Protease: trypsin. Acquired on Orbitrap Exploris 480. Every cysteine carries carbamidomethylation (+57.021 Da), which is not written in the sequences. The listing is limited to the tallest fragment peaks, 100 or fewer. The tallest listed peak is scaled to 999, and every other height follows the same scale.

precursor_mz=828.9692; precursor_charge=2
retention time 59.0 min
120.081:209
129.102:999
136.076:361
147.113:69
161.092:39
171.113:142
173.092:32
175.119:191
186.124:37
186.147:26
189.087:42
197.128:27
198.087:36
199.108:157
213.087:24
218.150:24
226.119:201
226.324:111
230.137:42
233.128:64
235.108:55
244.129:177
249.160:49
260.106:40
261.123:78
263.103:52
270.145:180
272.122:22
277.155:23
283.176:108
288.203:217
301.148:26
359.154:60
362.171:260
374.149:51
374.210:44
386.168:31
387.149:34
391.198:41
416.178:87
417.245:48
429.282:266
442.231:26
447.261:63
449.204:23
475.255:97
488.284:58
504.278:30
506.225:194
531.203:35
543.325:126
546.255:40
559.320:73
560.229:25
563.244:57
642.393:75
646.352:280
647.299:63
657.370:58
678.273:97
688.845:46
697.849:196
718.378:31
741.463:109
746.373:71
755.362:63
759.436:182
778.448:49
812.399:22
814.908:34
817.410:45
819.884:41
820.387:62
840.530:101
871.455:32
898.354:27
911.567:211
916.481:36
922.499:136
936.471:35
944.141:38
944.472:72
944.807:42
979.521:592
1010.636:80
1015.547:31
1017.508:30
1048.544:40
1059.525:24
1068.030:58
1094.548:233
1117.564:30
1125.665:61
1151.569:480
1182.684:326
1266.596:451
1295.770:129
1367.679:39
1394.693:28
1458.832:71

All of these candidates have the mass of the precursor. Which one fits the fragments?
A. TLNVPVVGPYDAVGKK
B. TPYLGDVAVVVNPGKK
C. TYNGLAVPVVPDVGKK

B, sequence TPYLGDVAVVVNPGKK.

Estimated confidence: 99%
Peak identities:
- y1-H2O, 129.102
- imm. Y, 136.076
- y1, 147.113
- a2, 171.113
- b2, 199.108
- internal-GDV, 272.122
- internal-PGK, 283.176
- b3, 362.171
- internal-PYL, 374.210
- y4, 429.282
- a4, 447.261
- internal-YLGD, 449.204
- b4, 475.255
- y5, 543.325
- internal-PYLGD, 546.255
- y6, 642.393
- b6, 647.299
- a7, 718.378
- y7, 741.463
- b7, 746.373
- y15^2+, 778.448
- b8, 817.410
- y8, 840.530
- y9, 911.567
- b9, 916.481
- y10, 1010.636
- b10, 1015.547
- y11, 1125.665
- y12, 1182.684
- y13, 1295.770
- y14, 1458.832